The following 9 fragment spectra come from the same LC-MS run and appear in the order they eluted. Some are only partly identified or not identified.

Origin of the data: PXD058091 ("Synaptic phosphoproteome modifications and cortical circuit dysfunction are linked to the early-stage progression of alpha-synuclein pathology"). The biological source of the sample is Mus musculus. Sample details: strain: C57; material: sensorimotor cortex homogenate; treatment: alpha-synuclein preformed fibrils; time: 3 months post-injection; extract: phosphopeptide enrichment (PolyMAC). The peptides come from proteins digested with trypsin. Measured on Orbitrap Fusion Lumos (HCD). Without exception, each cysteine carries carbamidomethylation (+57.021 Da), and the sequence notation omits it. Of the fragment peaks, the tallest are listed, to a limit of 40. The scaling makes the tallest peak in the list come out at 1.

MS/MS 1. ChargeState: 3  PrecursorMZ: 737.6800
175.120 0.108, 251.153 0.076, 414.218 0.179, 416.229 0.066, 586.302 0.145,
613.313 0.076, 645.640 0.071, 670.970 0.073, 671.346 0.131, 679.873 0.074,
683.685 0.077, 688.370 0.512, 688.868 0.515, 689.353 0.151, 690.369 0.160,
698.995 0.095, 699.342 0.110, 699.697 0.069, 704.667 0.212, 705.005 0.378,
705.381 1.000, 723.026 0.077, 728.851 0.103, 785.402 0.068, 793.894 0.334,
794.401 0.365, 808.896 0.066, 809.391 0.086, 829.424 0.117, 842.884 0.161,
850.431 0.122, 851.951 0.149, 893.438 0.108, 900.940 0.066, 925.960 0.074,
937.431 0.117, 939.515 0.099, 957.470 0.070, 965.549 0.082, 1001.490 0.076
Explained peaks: y1 = 175.120 | b3 = 414.218 | y5 = 586.302 | y16^3 = 645.640 | y14-98^2 = 793.894 | y14-98^2 M+1 = 794.401 | y7 = 829.424 | y14^2 = 842.884 | y15-98^2 = 850.431
Suggested sequence: YIHLPEES(+79.97)PVHKDPQGER (90%)
Intensity explained: 24%

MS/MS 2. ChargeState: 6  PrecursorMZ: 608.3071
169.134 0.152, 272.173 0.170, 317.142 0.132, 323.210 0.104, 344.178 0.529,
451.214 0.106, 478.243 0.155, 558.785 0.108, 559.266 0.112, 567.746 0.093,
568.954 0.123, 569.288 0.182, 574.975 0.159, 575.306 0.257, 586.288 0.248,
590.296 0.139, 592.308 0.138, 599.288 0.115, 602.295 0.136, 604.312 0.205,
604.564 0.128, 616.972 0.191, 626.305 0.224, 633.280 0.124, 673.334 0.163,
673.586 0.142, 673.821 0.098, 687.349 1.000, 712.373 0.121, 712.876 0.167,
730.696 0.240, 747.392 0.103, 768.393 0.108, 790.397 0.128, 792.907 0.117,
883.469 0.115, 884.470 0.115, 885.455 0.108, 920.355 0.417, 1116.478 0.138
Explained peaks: y2 = 272.173 | y5^2 = 317.142 | y8^2 = 478.243 | y17^3 = 590.296 | b17^3 = 626.305 | y5 = 633.280 | y15^2 = 792.907 | b9 = 885.455
Suggested sequence: ARPSSPSTTWHRPASPCPSPGPGHALPPKPPS(+79.97)PR (60%); something unlisted (40%)

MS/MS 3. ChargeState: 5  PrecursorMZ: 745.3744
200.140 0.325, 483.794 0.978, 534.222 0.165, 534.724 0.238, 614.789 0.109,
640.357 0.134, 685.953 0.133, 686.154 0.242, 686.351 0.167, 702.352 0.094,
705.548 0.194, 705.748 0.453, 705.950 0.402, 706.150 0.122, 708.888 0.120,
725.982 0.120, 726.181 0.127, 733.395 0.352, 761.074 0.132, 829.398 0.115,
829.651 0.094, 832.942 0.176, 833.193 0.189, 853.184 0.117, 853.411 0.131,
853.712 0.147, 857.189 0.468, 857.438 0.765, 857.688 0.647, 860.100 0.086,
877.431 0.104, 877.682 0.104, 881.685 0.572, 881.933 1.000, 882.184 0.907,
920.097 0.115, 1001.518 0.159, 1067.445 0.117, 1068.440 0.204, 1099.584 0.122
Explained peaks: b2 = 200.140 | y8^2 = 483.794 | y11^2 = 640.357 | y30^5 = 705.548 | y30^5 M+1 = 705.748 | y30^5 M+2 = 705.950 | y30^5 M+3 = 706.150 | y12^2 = 708.888 | y19^3 = 733.395 | y22^3 = 860.100 | y19^2 = 1099.584
Suggested sequence: AKPLDVKS(+79.97)PEAQT(+79.97)PVQEEAKHPTDIRPPEQVK (60%); something unlisted (40%)

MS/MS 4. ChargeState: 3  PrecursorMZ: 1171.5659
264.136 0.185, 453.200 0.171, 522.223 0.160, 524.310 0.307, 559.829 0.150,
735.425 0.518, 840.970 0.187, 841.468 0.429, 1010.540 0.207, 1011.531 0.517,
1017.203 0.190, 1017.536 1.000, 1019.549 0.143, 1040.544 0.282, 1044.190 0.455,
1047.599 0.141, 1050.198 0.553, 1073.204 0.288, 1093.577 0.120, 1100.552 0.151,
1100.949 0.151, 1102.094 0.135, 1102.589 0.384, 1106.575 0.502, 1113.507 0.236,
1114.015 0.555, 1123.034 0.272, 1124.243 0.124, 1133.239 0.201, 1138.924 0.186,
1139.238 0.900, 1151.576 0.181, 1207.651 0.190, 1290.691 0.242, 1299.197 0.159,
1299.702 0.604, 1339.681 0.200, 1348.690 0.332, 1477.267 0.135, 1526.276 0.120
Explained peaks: y10^2 = 524.310 | y11^2 = 559.829 | y14^2 = 735.425 | y16^2 = 840.970 | y20-17^2 = 1010.540 | y22-98^2 = 1102.094 | y26-17^2 = 1339.681
Suggested sequence: T(+79.97)PSPPEEPSPLPS(+79.97)PTASPNHTLAPASPAPVRPR (15%); T(+79.97)PSPPEEPSPLPSPTAS(+79.97)PNHTLAPASPAPVRPR (10%); TPS(+79.97)PPEEPSPLPS(+79.97)PTASPNHTLAPASPAPVRPR (10%); TPS(+79.97)PPEEPSPLPSPTAS(+79.97)PNHTLAPASPAPVRPR (10%); something unlisted (55%)
The site of the modification is ambiguous.

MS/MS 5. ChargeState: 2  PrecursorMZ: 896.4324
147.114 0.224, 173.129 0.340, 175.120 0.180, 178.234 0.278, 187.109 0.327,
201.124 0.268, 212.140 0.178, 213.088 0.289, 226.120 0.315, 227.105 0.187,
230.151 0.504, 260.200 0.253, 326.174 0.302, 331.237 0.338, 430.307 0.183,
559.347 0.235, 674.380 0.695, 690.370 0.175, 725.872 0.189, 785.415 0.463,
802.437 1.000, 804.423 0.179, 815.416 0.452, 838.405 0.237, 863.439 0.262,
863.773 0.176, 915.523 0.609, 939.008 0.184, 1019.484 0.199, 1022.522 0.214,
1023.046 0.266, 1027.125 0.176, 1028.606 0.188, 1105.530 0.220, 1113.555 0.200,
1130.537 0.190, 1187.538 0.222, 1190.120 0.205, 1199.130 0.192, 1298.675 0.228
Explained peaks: y1 = 147.114 | a2 = 187.109 | y2 = 260.200 | y9-64 = 1022.522
Suggested sequence: DVAEKYFQESM(+15.99)TSIK (50%); something unlisted (50%)

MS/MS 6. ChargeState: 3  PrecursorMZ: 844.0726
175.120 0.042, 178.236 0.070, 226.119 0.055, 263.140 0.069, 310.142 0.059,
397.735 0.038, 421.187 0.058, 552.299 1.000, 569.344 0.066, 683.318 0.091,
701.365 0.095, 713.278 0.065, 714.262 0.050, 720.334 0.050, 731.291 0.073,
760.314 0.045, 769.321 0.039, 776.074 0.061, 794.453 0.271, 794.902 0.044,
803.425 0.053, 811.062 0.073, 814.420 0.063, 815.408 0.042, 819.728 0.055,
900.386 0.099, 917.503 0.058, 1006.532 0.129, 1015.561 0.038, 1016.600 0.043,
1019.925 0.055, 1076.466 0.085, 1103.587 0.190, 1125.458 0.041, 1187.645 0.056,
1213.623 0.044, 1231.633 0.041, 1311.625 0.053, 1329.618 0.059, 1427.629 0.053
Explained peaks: y1 = 175.120 | b3 = 226.119 | internal PPD = 310.142 | y7^2 = 397.735 | y10^2 = 552.299 | y5 = 569.344 | y7 = 794.453 | y9 = 1006.532 | y10 = 1103.587 | b14-98 = 1329.618
Suggested sequence: GAPAPS(+79.97)PPTS(+79.97)PPPLPPDPQPSPLR (75%); GAPAPSPPT(+79.97)S(+79.97)PPPLPPDPQPSPLR (10%); GAPAPS(+79.97)PPT(+79.97)SPPPLPPDPQPSPLR (5%)
The site of the modification is ambiguous.

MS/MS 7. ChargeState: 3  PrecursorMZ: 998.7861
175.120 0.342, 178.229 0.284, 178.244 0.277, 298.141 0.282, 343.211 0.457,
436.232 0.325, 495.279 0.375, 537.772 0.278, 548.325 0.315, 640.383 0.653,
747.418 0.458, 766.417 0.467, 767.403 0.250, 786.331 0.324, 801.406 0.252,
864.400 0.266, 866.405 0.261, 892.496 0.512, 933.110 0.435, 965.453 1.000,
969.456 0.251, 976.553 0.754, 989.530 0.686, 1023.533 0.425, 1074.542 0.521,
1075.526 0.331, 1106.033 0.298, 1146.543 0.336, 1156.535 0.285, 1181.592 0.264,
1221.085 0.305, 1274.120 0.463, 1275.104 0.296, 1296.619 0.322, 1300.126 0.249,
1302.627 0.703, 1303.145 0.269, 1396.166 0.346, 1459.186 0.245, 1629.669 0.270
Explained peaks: y1 = 175.120 | b3-98 = 298.141 | y4 = 548.325 | y8 = 892.496 | y9 = 1023.533 | y20^2 = 1106.033 | y21^2 = 1156.535 | y11 = 1181.592 | y22^2 = 1221.085 | y12 = 1296.619 | y24^2 = 1300.126
Suggested sequence: S(+79.97)LDSAETYSQHAQSLDGTMGSSIPLYR (85%); SLDS(+79.97)AETYSQHAQSLDGTMGSSIPLYR (5%)
The site of the modification is ambiguous.
Intensity explained: 23%

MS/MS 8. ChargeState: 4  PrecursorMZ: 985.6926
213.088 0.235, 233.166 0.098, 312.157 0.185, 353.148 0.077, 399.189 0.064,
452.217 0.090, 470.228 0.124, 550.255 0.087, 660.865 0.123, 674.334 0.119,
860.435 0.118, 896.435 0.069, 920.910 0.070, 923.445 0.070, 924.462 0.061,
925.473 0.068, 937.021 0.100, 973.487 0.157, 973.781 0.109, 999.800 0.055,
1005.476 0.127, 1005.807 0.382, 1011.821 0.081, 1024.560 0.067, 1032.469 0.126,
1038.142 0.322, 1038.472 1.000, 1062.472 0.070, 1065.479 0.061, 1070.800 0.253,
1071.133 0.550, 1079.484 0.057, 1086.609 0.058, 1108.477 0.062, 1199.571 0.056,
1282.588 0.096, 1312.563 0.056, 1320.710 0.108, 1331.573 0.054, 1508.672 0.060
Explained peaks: a2 = 233.166 | y11^2 = 660.865 | y5 = 674.334 | y7 = 860.435 | y9 = 1086.609 | y24-17^2 = 1282.588 | y11 = 1320.710 | y28-17^2 = 1508.672
Suggested sequence: FLPDVS(+79.97)APPPEEPHSDS(+79.97)EGAGSGAQPHLLSVPELCR (15%); FLPDVS(+79.97)APPPEEPHSDSEGAGS(+79.97)GAQPHLLSVPELCR (15%); FLPDVS(+79.97)APPPEEPHS(+79.97)DSEGAGSGAQPHLLSVPELCR (10%); FLPDVSAPPPEEPHS(+79.97)DSEGAGS(+79.97)GAQPHLLSVPELCR (5%); something unlisted (55%)
The site of the modification is ambiguous.

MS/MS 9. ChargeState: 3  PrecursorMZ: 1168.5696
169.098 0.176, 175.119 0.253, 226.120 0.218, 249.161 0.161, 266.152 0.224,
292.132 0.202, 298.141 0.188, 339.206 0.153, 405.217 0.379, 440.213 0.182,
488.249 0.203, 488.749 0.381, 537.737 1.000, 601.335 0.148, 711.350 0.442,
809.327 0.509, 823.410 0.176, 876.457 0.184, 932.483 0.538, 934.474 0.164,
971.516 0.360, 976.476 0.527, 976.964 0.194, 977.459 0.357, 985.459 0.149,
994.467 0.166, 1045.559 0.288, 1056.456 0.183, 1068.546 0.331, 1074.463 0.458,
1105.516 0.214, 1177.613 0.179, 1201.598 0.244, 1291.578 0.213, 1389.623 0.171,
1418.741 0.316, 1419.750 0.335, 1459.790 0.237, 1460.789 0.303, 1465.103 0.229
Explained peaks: internal PA = 169.098 | y1 = 175.119 | internal QP = 226.120 | internal PPA = 266.152 | internal IQP = 339.206 | internal PLND = 440.213 | y4 = 488.249 | y10-98^2 = 488.749 | y10^2 = 537.737 | y7-98 = 711.350 | y7 = 809.327 | y10-98 = 976.476 | y19-98^2 = 994.467 | y10-18 = 1056.456 | y10 = 1074.463 | b11 = 1177.613 | y25-17^2 = 1389.623 | b13 = 1418.741 | b13 M+1 = 1419.750
Suggested sequence: (-17.03)-QLGLAKDPLEEIQPLNDLDESQPPAPGS(+79.97)PESR (60%); something unlisted (40%)